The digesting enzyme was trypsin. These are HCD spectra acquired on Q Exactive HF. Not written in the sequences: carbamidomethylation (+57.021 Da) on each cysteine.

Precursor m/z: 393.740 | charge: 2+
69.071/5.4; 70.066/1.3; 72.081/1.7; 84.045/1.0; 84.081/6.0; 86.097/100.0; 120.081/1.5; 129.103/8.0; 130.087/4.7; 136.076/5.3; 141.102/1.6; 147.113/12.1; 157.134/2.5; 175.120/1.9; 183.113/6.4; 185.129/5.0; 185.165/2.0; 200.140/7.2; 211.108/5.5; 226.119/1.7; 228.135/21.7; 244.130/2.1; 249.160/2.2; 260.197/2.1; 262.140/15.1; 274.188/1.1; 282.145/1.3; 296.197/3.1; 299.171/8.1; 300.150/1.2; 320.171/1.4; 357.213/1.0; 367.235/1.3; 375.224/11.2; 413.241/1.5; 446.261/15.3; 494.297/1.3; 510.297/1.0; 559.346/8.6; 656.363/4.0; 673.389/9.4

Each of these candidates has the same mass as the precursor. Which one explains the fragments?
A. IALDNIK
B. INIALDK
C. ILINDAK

It's B: INIALDK.

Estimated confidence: high
Interpreted peaks: 147.113 [y1], 262.140 [y2], 375.224 [y3], 446.261 [y4], 559.346 [y5], 673.389 [y6], 228.135 [b2], 129.103 [y1-H2O], 130.087 [y1-NH3], 244.130 [y2-H2O], 357.213 [y3-H2O], 656.363 [y6-NH3], 211.108 [b2-NH3], 200.140 [a2], 157.134 [internal IA-CO], 185.129 [internal IA], 299.171 [internal NIA], 413.241 [internal IALD], 84.081 [imm. K-NH3], 86.097 [imm. L/I]